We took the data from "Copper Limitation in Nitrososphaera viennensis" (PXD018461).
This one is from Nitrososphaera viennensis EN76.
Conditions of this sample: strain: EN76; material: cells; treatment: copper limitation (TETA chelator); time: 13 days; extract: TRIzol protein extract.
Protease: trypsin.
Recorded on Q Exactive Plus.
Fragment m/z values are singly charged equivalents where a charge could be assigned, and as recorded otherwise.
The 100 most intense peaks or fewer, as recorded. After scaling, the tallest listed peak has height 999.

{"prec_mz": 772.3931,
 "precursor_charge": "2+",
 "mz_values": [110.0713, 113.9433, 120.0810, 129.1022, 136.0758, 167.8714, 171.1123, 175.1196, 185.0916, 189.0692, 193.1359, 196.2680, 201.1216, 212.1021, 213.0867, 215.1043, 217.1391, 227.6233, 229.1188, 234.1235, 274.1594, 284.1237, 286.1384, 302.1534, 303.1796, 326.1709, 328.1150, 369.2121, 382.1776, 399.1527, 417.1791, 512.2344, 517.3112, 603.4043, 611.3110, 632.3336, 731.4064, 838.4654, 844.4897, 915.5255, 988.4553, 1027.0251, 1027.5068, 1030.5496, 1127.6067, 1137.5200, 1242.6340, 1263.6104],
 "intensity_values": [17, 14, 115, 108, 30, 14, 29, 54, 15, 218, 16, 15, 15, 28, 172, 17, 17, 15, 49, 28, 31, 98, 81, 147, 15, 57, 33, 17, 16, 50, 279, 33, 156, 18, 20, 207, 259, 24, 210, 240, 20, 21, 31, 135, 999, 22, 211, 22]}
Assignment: MGIDPDALVDTIQR
Conf.: 99%
Modifications: none
Formula: C65H110N18O23S
Calculated mass: 1542.7712 Da
Precursor mass error: +0.3 ppm
Matched intensity: 85%
Bond coverage: 11 of 13
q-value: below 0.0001
Protein match: Uncharacterized protein (NVIE_017230, A0A060HS51)
Precursor neutral mass: 1542.772 Da
Residues the ladder does not order: M1-G2, T11-I12
Explained peaks:
| m/z | ion |
|---|---|
| 171.1123 | internal-GI |
| 175.1196 | y1+ |
| 185.0916 | internal-DP-CO |
| 189.0692 | b2+ |
| 201.1216 | internal-ID-CO |
| 213.0867 | internal-DP |
| 215.1043 | internal-VD |
| 229.1188 | internal-ID |
| 274.1594 | a3+ |
| 284.1237 | internal-PDA |
| 286.1384 | internal-GID |
| 302.1534 | b3+ |
| 303.1796 | y2+ |
| 326.1709 | internal-IDP |
| 328.1150 | internal-DPD |
| 399.1527 | internal-DPDA |
| 417.1791 | b4+ |
| 517.3112 | y4+ |
| 632.3336 | y5+ |
| 731.4064 | y6+ |
| 844.4897 | y7+ |
| 915.5255 | y8+ |
| 1030.5496 | y9+ |
| 1127.6067 | y10+ |
| 1242.6340 | y11+ |